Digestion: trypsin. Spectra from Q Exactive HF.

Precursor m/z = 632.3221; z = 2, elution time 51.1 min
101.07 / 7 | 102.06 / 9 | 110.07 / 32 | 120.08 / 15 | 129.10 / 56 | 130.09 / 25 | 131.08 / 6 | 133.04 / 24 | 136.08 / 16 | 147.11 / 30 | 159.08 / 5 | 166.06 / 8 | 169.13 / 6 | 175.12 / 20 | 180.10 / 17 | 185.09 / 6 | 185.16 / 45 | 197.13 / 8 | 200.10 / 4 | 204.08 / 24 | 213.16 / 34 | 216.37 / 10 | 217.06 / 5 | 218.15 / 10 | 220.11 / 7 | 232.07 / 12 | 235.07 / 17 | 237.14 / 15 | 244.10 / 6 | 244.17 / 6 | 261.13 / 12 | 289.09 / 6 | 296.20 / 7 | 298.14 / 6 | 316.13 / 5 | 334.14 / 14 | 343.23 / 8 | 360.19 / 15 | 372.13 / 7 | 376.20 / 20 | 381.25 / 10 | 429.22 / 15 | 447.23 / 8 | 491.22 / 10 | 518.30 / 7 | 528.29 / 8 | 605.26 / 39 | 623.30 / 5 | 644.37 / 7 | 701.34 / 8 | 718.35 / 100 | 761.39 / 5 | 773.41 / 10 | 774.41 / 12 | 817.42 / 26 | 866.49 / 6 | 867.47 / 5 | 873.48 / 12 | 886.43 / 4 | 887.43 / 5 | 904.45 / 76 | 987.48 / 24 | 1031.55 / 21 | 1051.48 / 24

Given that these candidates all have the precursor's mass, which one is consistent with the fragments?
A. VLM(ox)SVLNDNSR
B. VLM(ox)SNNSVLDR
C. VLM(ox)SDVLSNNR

Choice A, VLM(ox)SVLNDNSR.

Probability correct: 99%
Interpreted peaks:
  718.35 y6
  904.45 y8
  185.16 a2
  605.26 y5
  213.16 b2
  817.42 y7
  1051.48 y9
  987.48 y9-CH4SO
  376.20 y3
  175.12 y1
  235.07 int M(ox)S
  429.22 b4-H2O
  360.19 b3
  334.14 int M(ox)SV
  261.13 int LM(ox)
  491.22 y4
  447.23 b4
  528.29 b5-H2O
  296.20 b3-CH4SO
  217.06 int M(ox)S-H2O
  316.13 int M(ox)SV-H2O
  886.43 y8-H2O